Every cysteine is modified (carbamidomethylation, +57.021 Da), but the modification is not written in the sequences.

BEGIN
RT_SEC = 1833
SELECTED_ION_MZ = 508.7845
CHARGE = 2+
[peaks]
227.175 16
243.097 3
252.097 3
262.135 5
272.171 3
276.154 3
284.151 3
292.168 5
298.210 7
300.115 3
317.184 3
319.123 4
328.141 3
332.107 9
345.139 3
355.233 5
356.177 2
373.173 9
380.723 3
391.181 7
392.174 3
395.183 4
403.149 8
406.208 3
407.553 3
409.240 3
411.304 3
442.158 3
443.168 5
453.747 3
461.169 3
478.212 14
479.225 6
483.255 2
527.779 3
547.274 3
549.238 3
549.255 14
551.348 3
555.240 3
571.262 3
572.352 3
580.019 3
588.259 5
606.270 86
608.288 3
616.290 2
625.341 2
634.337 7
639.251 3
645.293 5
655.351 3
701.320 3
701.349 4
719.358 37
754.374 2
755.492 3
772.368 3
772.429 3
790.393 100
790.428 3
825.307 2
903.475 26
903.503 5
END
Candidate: ILAIGASEDK
Confidence in the match: confident
Other possibilities: nothing close
Modifications: none
Calculated mass: 1015.5550 Da
Share of listed intensity explained: 69%
Bond coverage: 8 of 9
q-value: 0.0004
Source protein: Dihydrolipoyllysine-residue acetyltransferase component of pyruvate dehydrogenase complex, mitochondrial (DLAT, P10515)
Protein positions: 587-596
Matched peaks:
| m/z | ion |
|---|---|
| 790.39 | y8 |
| 606.27 | y6 |
| 719.36 | y7 |
| 903.48 | y9 |
| 227.18 | b2 |
| 478.21 | y4 |
| 549.26 | y5 |
| 373.17 | y3-H2O |
| 332.11 | internal SED |
| 298.21 | b3 |
| 391.18 | y3 |
| 355.23 | internal LAIG |
| 262.14 | y2 |
| 588.26 | y6-H2O |
| 701.35 | y7-H2O |
| 345.14 | internal GASE |
| 411.30 | b4 |

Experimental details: The sample analysed here came from Homo sapiens. Conditions of this sample: strain: FreeStyle 293-F; material: cells; treatment: glucagon (1-29); dose: 1 µM; time: 10 min. Enzymatic digestion was performed using trypsin.